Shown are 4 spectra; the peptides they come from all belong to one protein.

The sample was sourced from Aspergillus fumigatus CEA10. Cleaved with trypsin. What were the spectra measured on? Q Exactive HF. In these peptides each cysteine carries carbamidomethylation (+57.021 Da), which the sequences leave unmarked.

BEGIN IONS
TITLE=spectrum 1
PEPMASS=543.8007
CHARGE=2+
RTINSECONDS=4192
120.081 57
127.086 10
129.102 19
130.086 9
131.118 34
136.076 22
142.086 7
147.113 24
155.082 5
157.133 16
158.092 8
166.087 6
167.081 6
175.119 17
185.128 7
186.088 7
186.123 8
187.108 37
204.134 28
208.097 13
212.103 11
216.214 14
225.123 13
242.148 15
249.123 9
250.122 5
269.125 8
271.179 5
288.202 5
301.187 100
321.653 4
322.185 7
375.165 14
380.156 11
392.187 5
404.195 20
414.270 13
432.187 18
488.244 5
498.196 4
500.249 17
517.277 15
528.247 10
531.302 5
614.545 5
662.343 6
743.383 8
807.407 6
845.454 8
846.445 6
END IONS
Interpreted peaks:
* 147.113 = y1
* 204.134 = y2
* 301.187 = y3
* 414.270 = y4
* 845.454 = y8
* 242.148 = b2
* 129.102 = y1-H2O
* 130.086 = y1-NH3
* 186.123 = y2-H2O
* 187.108 = y2-NH3
* 225.123 = b2-NH3
* 271.179 = a3
* 269.125 = internal GPN
* 375.165 = internal PNY
* 432.187 = internal GPNY
* 136.076 = imm Y
Sequence: IQGPNYIPGK (very strong, 99%)

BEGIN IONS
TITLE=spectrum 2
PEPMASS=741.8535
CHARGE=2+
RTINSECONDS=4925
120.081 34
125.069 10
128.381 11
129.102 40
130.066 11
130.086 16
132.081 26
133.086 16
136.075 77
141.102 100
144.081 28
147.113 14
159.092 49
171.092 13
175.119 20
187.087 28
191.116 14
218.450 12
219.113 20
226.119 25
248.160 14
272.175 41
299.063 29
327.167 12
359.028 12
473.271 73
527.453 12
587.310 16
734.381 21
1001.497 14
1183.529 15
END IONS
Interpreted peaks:
* 147.113 = y1
* 248.160 = y2
* 473.271 = y4
* 587.310 = y5
* 734.381 = y6
* 1183.529 = y10
* 129.102 = y1-H2O
* 130.086 = y1-NH3
* 272.175 = a2
* 226.119 = internal PQ
* 327.167 = internal PQT
* 120.081 = imm F
* 136.075 = imm Y
* 159.092 = imm W
Sequence: LWGDNYFNPQTK (very strong, 99%)

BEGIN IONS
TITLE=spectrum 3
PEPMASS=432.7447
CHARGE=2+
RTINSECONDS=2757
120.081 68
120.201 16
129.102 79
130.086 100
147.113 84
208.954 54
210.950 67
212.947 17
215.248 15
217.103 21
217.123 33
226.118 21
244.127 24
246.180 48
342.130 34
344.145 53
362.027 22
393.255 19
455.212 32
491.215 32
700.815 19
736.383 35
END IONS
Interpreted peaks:
* 147.113 = y1
* 246.180 = y2
* 393.255 = y3
* 736.383 = y6
* 244.127 = b2
* 129.102 = y1-H2O
* 130.086 = y1-NH3
* 226.118 = b2-H2O
* 342.130 = b3-NH3
* 455.212 = b4-NH3
* 344.145 = internal DDL
* 491.215 = internal DDLF
* 120.081 = imm F
Sequence: KDDLFVK (very strong, 98%)

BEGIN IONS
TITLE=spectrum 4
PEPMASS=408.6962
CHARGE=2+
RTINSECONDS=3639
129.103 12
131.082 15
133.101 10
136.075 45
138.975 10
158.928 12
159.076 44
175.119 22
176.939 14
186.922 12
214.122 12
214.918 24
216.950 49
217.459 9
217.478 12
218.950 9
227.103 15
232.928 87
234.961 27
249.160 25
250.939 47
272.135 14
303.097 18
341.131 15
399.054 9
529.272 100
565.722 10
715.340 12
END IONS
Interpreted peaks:
* 175.119 = y1
* 529.272 = y4
* 715.340 = y6
* 159.076 = b2
* 131.082 = a2
Sequence: TGEPEQR (strong, 90%)

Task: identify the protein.
Elongation factor 2 (COT3, A0A8H4IDG8).

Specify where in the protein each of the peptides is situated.
LWGDNYFNPQTK (245-256), TGEPEQR (261-267), IQGPNYIPGK (409-418), KDDLFVK (419-425).

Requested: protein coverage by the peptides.
Sequence coverage is 4% (36 of 839 residues).